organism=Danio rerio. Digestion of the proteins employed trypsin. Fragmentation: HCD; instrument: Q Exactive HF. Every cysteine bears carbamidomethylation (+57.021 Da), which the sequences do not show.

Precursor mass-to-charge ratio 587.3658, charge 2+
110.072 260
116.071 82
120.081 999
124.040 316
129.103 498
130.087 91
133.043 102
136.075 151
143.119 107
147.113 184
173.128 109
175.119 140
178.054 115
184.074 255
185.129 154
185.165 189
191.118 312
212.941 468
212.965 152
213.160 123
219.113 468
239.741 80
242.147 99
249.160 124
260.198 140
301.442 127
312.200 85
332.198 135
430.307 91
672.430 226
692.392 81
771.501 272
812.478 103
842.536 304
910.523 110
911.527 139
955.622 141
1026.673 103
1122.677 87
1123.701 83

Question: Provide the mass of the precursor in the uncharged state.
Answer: 1172.717 Da. Working: subtract the proton mass 1.00728 from the m/z, then multiply by 2.

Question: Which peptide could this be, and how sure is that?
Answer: FALAVLEGLIK [99%]

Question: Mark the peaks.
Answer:
- 120.081: Imm-F
- 129.103: y1-H2O
- 130.087: y1-NH3
- 147.113: y1
- 185.129: internal AL
- 185.165: internal VL-CO
- 191.118: a2
- 213.160: internal VL
- 219.113: b2
- 260.198: y2
- 332.198: b3
- 430.307: y4
- 672.430: y6
- 771.501: y7
- 842.536: y8
- 955.622: y9